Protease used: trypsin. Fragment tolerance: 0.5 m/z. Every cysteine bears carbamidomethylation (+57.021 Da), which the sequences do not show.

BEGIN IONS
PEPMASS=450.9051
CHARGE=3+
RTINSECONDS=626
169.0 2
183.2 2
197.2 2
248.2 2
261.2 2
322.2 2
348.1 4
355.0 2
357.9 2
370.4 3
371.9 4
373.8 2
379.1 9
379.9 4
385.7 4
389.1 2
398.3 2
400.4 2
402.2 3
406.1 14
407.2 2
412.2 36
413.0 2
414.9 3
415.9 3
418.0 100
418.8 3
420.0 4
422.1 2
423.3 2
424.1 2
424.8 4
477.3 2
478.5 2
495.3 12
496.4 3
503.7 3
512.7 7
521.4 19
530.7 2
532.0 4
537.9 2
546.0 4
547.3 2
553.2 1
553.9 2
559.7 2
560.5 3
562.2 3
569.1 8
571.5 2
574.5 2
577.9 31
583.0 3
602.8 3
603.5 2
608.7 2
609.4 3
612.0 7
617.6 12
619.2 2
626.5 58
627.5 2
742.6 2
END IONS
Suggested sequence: VPLHTGHNPHNK
Match confidence: confident
Lower-ranked matches: nothing close
Theoretical neutral mass: 1349.6953 Da | Error: -1.3 ppm | Explained intensity: 58% | Cleavages seen: 8 of 11 | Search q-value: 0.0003 | Observed mass: 1349.693 Da | Order not shown by the fragments: H4-H7
Peak identities:
y2 261.2
y3 398.3
y4 495.3
y5 609.4
y9^2 521.4
y10^2 577.9
y11^2 626.5
y11^3 418.0
b7^2 371.9
b10^2 546.0
b11^2 602.8
y11-18^2 617.6
y4 M+1 496.4